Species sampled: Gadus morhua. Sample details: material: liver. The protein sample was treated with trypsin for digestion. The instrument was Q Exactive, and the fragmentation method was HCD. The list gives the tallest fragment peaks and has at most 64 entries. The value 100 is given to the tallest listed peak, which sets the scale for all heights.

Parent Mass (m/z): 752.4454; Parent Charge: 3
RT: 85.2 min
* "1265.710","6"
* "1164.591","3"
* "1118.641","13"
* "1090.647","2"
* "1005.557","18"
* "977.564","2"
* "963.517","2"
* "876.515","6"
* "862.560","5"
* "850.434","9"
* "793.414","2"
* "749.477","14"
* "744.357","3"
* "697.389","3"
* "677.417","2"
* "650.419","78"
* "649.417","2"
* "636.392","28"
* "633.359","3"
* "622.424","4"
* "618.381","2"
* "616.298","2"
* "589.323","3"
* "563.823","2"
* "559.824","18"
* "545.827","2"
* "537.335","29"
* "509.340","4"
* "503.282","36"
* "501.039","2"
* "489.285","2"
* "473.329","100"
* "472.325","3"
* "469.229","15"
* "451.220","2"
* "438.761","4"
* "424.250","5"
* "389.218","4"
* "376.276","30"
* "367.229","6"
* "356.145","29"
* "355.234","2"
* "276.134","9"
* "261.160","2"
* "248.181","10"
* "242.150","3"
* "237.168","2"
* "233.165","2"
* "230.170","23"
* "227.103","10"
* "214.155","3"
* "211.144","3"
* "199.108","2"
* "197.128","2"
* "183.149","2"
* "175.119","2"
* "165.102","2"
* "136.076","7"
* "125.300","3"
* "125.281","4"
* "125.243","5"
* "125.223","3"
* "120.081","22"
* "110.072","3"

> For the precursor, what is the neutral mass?
From (m/z − 1.00728) × 3 we get 2254.314 Da.

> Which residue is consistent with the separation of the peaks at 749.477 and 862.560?
For a gap of 113.083, the match is leucine or isoleucine (L/I), with residue mass 113.084.

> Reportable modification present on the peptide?
Yes, this peptide carries a TMT 6/10/11-plex tag on the N-terminus and a TMT 6/10/11-plex tag on K15.

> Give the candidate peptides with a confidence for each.
1. (tmt)-HGIIPEELFQLLYPK(tmt), 99%

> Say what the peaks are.
473.329 y2; 650.419 b4; 503.282 b7 2+; 376.276 y1; 537.335 b3; 356.145 int. PEE; 636.392 y3; 230.170 tag ion; 120.081 imm. F; 559.824 b8 2+; 1005.557 b7; 469.229 int. IPEE; 749.477 y4; 1118.641 b8; 227.103 int. PE; 276.134 int. FQ; 136.076 imm. Y; 876.515 b6; 1265.710 b9; 367.229 b1; 424.250 b2; 862.560 y5; 622.424 a4; 509.340 a3; 438.761 b6 2+; 389.218 int. LFQ; 633.359 b9 2+; 242.150 int. QL; 744.357 int. PEELFQ; 110.072 imm. H; 211.144 int. IP; 697.389 b10 2+; 214.155 int. QL-CO; 199.108 int. PE-CO; 618.381 y3-H2O; 355.234 int. QLL; 233.165 int. LF-CO; 183.149 int. IP-CO; 616.298 int. PEELF; 977.564 a7; 1090.647 a8; 237.168 y2 2+; 261.160 int. LF

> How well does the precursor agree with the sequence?
The theoretical value, m/z 752.4450, yields a relative error of +0.6 ppm.